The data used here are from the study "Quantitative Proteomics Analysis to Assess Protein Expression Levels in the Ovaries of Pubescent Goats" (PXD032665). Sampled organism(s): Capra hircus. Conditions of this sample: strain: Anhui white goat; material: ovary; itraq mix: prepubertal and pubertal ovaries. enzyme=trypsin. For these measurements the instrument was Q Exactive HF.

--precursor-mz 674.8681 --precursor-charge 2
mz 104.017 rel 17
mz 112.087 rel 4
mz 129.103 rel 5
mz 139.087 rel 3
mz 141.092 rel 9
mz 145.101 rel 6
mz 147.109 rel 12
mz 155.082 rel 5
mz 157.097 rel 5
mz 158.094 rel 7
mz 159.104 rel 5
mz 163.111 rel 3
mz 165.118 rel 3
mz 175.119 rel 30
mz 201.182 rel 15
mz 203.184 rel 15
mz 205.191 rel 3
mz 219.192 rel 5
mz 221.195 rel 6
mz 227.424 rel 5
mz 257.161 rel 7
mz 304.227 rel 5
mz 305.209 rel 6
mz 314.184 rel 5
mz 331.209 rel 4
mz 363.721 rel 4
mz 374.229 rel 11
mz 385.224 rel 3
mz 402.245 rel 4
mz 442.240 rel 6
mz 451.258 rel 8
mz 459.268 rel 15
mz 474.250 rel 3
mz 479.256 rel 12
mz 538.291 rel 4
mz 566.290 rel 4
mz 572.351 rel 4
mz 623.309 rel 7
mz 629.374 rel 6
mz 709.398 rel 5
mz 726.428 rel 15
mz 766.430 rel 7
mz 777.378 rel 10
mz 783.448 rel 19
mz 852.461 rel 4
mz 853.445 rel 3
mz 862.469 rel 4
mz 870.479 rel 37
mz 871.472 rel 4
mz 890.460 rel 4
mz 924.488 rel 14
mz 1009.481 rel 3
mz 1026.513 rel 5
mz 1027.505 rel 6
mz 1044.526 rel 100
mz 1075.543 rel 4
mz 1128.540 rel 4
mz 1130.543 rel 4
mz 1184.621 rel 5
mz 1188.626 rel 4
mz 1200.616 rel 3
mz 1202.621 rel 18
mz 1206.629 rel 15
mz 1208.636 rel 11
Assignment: [iTRAQ8plex]-C[Propionamide]SGPGLGAGVR
Probability: 0.90
Runners-up: none
Error: -1.4 ppm
Share of listed intensity explained: 43%
Backbone bonds with an ion: 10 of 10
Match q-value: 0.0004
Precursor neutral mass: 1347.722 Da
Fragment annotation:
m/z 870.479: y10
m/z 175.119: y1
m/z 783.448: y9
m/z 459.268: y5
m/z 726.428: y8
m/z 479.256: b1
m/z 777.378: b5
m/z 451.258: a1
m/z 158.094: y1-17
m/z 623.309: b3
m/z 766.430: y9-17
m/z 257.161: y2-17
m/z 629.374: y7
m/z 442.240: y5-17
m/z 155.082: GP internal
m/z 129.103: GV-28 internal
m/z 157.097: GV internal
m/z 709.398: y8-17
m/z 314.184: y3-17
m/z 538.291: a2
m/z 112.087: R-17 immonium
m/z 572.351: y6
m/z 1075.543: b9
m/z 566.290: b2
m/z 890.460: b6
m/z 402.245: y4
m/z 852.461: y10-18
m/z 331.209: y3
m/z 363.721: y8^2
m/z 853.445: y10-17
m/z 385.224: y4-17